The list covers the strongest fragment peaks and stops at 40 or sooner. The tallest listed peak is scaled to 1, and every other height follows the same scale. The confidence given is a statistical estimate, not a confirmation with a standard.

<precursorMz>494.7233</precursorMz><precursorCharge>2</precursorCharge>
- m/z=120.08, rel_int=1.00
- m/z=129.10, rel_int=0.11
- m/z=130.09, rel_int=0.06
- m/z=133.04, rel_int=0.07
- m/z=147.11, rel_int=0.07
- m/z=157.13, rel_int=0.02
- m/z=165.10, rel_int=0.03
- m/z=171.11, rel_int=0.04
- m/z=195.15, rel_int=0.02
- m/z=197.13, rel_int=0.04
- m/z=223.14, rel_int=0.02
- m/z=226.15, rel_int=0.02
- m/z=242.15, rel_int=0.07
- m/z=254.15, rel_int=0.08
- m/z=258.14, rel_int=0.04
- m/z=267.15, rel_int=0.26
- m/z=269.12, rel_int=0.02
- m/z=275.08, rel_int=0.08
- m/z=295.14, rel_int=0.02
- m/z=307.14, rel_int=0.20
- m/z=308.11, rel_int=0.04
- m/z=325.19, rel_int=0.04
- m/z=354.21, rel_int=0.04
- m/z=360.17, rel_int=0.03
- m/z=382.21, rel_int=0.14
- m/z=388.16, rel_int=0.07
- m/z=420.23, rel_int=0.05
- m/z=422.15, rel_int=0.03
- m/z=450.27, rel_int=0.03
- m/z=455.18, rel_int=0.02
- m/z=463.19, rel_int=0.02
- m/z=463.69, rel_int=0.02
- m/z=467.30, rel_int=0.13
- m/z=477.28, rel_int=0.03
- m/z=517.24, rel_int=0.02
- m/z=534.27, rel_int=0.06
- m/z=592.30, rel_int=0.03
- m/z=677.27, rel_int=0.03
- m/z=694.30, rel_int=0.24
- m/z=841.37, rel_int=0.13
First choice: FFC[+57.0215]NIC[+57.0215]K - 99%
Modifications: carbamidomethylation on C3 and carbamidomethylation on C6 | Calculated monoisotopic mass: 987.4306 Da | Error: +1.4 ppm | Explained intensity: 74% | Bonds covered: 6 of 6 | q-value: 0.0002 | Organism: Trichoplusia ni | Precursor neutral mass: 987.432 Da | Residues the ladder does not order: none
Labelled peaks:
ion	m/z
immonium F	120.08
y1-H2O	129.10
y1-NH3	130.09
immonium C(cam)	133.04
y1	147.11
a2	267.15
int. C[+57.0215]N	275.08
b2	295.14
y2	307.14
int. FC[+57.0215]	308.11
int. C[+57.0215]NI	388.16
y3	420.23
int. FC[+57.0215]N	422.15
b3	455.18
y4-NH3	517.24
y4	534.27
y5-NH3	677.27
y5	694.30
y6	841.37

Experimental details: Sample species: Trichoplusia ni. The sample: strain: High Five cells; material: purified recombinant human UBR4/KCMF1/CALM1 complex with copurified insect proteins; extract: HisTrap affinity and size-exclusion purification. enzyme=trypsin. Peptides were fragmented with HCD and the spectra were recorded on Orbitrap Exploris 480.